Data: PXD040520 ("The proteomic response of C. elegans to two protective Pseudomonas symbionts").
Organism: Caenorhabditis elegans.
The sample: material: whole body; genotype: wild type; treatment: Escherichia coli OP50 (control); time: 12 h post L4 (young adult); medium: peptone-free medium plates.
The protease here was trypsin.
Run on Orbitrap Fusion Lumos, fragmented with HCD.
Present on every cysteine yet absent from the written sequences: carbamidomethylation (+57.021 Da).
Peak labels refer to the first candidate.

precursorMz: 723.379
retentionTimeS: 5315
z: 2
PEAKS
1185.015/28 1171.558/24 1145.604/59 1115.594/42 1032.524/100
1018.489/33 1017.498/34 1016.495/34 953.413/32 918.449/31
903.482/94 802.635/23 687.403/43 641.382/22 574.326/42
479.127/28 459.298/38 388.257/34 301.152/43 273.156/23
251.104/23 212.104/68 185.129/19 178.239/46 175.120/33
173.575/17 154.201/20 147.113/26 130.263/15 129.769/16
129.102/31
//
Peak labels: {"147.113": "y1 +K", "388.257": "y4 +IGA", "459.298": "y5 +A", "574.326": "y6 +N(deam)", "687.403": "y7 +L", "903.482": "y9 +SE", "1032.524": "y10 +E", "1145.604": "y11 +L", "301.152": "b4", "129.102": "y1-H2O", "212.104": "b3-H2O", "273.156": "a4", "185.129": "internal AL"}
Peptide: ASAALESELN(deam)AIGAK (confidence 0.99)
Molecular formula: C61H104N16O24
Intensity explained: 55%
From protein: Cytochrome b-c1 complex subunit 1, mitochondrial (ucr-1, P98080)
Order taken from the database: A1-A4, S7-E8, I12-A14